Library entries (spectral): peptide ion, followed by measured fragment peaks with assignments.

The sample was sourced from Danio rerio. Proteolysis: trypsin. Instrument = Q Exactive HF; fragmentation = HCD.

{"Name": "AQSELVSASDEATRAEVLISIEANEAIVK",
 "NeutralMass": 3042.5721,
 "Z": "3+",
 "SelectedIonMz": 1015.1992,
 "data": {"183.076": [20, "b2-NH3"], "200.103": [37, "b2"], "212.103": 13, "246.182": [20, "y2"], "303.996": 28, "330.166": [20, "internal SEL"], "398.171": [13, "b4-H2O"], "430.305": [14, "y4"], "529.261": [16, "b5"], "551.259": 20, "628.324": [17, "b6"], "744.421": [24, "y7"], "823.391": [22, "b16²⁺"], "836.996": 16, "872.923": [29, "b17²⁺"], "873.459": [47, "y8"], "878.441": 17, "902.443": 13, "966.172": 14, "966.500": 34, "986.551": [34, "y9"], "1005.854": 23, "1006.206": 37, "1006.524": 22, "1009.515": [14, "prec-NH3³⁺"], "1073.583": [83, "y10"], "1117.516": [20, "b11"], "1129.587": [22, "y21²⁺"], "1165.114": [24, "y22²⁺"], "1186.673": [35, "y11"], "1208.639": [100, "y23²⁺"], "1209.613": 41, "1258.169": [63, "y24²⁺"], "1299.769": [26, "y12"], "1300.745": 13, "1314.693": [17, "y25²⁺"], "1315.204": [33, "y25²⁺ M+1"], "1343.682": 20, "1422.798": 44, "1423.242": 68}}
Probability correct: 0.99

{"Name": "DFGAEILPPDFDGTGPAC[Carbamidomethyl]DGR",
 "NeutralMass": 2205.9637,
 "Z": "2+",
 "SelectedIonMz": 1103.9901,
 "data": {"167.843": 3, "193.819": 3, "203.831": 3, "232.141": [7, "y2"], "303.996": 21, "320.123": [6, "b3"], "371.196": 4, "391.162": [6, "b4"], "404.192": 3, "405.176": [6, "internal FGAE"], "446.219": 4, "468.209": 4, "490.266": 4, "490.945": 4, "502.198": [5, "b5-H2O"], "520.203": [14, "b5"], "588.258": 5, "605.294": [6, "a6"], "615.273": [4, "b6-H2O"], "633.288": [33, "b6"], "690.212": 9, "701.335": 4, "728.354": [4, "b7-H2O"], "730.300": 4, "731.307": [40, "y14²⁺"], "746.371": [12, "b7"], "890.372": [18, "y9"], "1152.467": [6, "y11"], "1230.474": 7, "1267.495": [8, "y12"], "1364.562": [6, "y13"], "1443.628": 4, "1461.186": 6, "1461.606": [100, "y14"], "1574.690": [14, "y15"], "1887.860": [4, "y18"]}}
Probability correct: 0.99